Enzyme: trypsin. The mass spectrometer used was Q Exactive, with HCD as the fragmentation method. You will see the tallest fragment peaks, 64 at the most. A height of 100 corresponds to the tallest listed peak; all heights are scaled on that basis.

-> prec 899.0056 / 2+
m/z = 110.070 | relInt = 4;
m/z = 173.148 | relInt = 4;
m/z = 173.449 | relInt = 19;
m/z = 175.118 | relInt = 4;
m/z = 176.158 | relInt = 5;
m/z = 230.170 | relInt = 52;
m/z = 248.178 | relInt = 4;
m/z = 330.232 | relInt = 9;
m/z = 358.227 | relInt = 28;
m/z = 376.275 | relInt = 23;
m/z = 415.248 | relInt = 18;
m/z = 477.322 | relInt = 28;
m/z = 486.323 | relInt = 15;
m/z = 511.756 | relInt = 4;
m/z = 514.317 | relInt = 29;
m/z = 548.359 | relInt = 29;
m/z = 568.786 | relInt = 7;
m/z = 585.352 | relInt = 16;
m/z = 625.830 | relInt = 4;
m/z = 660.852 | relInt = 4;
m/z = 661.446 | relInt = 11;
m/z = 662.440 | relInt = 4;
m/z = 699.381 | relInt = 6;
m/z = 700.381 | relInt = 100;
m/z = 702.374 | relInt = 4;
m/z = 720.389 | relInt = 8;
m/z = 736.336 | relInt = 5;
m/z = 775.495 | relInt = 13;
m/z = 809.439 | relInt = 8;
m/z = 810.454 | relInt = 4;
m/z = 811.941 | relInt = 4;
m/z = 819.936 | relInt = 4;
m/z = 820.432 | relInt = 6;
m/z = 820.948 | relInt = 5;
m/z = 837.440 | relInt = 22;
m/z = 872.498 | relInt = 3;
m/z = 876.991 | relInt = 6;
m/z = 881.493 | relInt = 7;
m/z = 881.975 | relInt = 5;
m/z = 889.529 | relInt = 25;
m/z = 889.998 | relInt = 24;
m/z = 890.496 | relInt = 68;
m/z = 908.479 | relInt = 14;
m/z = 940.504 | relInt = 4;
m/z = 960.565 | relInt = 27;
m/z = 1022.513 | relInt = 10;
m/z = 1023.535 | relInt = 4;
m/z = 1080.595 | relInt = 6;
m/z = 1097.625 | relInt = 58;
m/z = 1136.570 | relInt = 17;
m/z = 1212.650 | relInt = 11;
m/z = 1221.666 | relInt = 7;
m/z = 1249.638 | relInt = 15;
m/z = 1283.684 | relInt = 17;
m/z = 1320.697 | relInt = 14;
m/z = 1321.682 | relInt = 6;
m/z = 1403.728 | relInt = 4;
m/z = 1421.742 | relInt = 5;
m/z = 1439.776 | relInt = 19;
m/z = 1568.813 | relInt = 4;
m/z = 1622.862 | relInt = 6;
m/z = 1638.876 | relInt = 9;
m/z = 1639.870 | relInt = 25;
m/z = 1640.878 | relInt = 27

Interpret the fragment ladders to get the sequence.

With m/z 899.0056 and charge 2+, the precursor has a neutral mass of 1795.997 Da.

Series: y; read from: C-terminus; start: water plus a proton (19.018):
y1 376.275: +357.257 = K(+229.16)
y2 477.322: +101.047 = T
y3 548.359: +71.037 = A
y4 661.446: +113.087 = L/I
y5 775.495: +114.049 = N
y6 889.529: +114.034 = N
y7 960.565: +71.036 = A
y8 1097.625: +137.060 = H
y9 1212.650: +115.025 = D
y10 1283.684: +71.034 = A
y ion 1439.776: +156.092 = a gap, perhaps R, or G + V
Subtracting the last y ion from MH+: 357.23 = Q with the terminal +229.16

b series, N-terminal end first, starting from the mass of a proton (1.007):
b1 358.227: +357.220 = Q with the terminal +229.16
b2 415.248: +57.021 = G
b3 514.317: +99.069 = V
b4 585.352: +71.035 = A
b5 700.381: +115.029 = D
b6 837.440: +137.059 = H
b7 908.479: +71.039 = A
b8 1022.513: +114.034 = N
b9 1136.570: +114.057 = N
b10 1249.638: +113.068 = L/I
b12 1421.742: +172.104 = a gap, perhaps A + T
Whole peptide (MH+, less water) minus the last b ion: 357.25 = K(+229.16)

We match the spectrum to [TMT6plex]-QGVADHANNLATK[TMT6plex], calculated mass 1795.995 Da. The ladders do not distinguish L from I.

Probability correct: 0.99
Marked peaks:
m/z 376.28: y1
m/z 477.32: y2
m/z 548.36: y3
m/z 661.45: y4
m/z 775.50: y5
m/z 889.53: y6
m/z 960.57: y7
m/z 1097.63: y8
m/z 1212.65: y9
m/z 1283.68: y10
m/z 1439.78: y12
m/z 720.39: y12++
m/z 358.23: b1
m/z 415.25: b2
m/z 514.32: b3
m/z 585.35: b4
m/z 700.38: b5
m/z 837.44: b6
m/z 908.48: b7
m/z 1022.51: b8
m/z 511.76: b8++
m/z 1136.57: b9
m/z 568.79: b9++
m/z 1249.64: b10
m/z 1320.70: b11
m/z 660.85: b11++
m/z 1421.74: b12
m/z 872.50: y6-NH3
m/z 1080.60: y8-NH3
m/z 1403.73: b12-H2O
m/z 702.37: b12-H2O++
m/z 330.23: a1
m/z 486.32: a3
m/z 809.44: a6
m/z 890.00: precursor-H2O++
m/z 890.50: precursor-NH3++
m/z 110.07: imm(H)
m/z 230.17: intact tag